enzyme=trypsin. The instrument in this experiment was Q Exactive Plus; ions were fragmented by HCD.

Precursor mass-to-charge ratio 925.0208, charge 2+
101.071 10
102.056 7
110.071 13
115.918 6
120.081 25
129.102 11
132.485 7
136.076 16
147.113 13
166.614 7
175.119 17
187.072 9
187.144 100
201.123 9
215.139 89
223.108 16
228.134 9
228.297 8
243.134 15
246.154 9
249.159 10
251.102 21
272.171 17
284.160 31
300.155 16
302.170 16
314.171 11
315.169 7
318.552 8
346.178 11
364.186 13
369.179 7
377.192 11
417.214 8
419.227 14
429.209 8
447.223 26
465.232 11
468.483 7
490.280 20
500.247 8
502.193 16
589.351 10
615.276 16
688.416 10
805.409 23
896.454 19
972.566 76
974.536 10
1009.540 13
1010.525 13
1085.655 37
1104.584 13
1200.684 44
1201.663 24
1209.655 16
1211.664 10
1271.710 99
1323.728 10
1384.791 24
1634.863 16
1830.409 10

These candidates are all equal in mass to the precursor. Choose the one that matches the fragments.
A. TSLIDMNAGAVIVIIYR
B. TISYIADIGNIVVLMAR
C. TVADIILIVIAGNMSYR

Candidate B. Matches among the b and y ions: 2 for A, 15 for B and 3 for C.

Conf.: 99%
Fragment annotation: 136.08 immonium Y, 175.12 y1+, 187.07 AD internal, 187.14 a2+, 201.12 IS internal, 215.14 b2+, 223.11 SY-CO internal, 228.13 NI internal, 246.15 y2+, 251.10 SY internal, 284.16 b3-H2O+, 300.16 IAD internal, 302.17 b3+, 346.18 ISY-H2O internal, 364.19 ISY internal, 377.19 y3+, 447.22 b4-H2O+, 465.23 b4+, 490.28 y4+, 589.35 y5+, 688.42 y6+, 972.57 y9+, 1085.66 y10+, 1200.68 y11+, 1271.71 y12+, 1384.79 y13+, 1634.86 y15+